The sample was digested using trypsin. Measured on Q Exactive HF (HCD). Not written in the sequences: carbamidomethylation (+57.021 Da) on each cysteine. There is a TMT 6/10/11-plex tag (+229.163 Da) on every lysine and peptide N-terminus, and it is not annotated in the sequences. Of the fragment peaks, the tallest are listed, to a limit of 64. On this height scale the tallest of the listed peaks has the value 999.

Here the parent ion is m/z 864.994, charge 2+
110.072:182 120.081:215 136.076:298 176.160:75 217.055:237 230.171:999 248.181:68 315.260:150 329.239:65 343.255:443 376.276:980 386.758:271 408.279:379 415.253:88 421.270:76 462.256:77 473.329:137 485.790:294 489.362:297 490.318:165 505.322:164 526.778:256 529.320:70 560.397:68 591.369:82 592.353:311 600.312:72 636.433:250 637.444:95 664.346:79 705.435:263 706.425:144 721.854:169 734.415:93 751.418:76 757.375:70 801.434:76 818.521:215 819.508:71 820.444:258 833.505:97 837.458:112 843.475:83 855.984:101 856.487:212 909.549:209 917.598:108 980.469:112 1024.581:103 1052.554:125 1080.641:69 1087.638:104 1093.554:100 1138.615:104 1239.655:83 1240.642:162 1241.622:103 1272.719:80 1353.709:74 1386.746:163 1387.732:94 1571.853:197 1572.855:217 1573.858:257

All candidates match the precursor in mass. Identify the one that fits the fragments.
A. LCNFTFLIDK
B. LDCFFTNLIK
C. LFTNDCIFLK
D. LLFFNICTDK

LFTNDCIFLK (C).

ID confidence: almost certain
Peak labels: [(120.081, "F immonium"), (230.171, "tag ion"), (315.260, "a1"), (343.255, "b1"), (376.276, "y1"), (489.362, "y2"), (490.318, "b2"), (591.369, "b3"), (636.433, "y3"), (820.444, "b5"), (855.984, "precursor-H2O(2+)"), (856.487, "precursor-NH3(2+)"), (909.549, "y5"), (980.469, "b6"), (1024.581, "y6"), (1093.554, "b7"), (1138.615, "y7"), (1239.655, "y8"), (1240.642, "b8"), (1353.709, "b9"), (1386.746, "y9")]